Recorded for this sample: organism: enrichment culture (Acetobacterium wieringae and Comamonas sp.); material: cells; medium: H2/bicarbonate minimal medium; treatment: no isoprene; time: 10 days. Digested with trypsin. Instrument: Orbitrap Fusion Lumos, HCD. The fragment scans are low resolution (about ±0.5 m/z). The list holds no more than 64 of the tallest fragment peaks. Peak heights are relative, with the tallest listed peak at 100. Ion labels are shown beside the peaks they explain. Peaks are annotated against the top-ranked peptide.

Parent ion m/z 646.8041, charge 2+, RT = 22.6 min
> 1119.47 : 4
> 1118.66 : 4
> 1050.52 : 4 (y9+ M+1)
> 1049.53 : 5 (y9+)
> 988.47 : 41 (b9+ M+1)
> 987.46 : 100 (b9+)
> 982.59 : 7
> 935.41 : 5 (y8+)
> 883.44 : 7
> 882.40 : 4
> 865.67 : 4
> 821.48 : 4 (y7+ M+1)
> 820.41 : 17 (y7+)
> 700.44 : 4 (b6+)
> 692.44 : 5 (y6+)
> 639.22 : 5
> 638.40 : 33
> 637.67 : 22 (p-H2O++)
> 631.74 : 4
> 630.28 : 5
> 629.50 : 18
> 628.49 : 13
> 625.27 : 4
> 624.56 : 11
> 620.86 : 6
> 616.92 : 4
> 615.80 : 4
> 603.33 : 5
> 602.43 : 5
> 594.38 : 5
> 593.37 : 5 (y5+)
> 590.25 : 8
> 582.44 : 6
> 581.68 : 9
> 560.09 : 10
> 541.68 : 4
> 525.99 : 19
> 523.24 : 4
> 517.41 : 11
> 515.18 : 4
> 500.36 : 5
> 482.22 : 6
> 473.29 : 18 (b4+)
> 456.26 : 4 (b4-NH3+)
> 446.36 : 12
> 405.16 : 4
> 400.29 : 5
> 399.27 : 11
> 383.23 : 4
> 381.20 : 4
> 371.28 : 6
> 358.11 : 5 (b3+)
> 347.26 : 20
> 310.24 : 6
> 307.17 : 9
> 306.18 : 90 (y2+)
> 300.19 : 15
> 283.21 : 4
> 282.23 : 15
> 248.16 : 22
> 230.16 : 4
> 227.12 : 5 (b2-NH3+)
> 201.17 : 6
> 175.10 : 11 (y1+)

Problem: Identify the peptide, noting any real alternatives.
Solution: SRNDQVATDMR
Probability correct: 0.99

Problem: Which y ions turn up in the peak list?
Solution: y1, y2, y5, y6, y7, y8 and y9.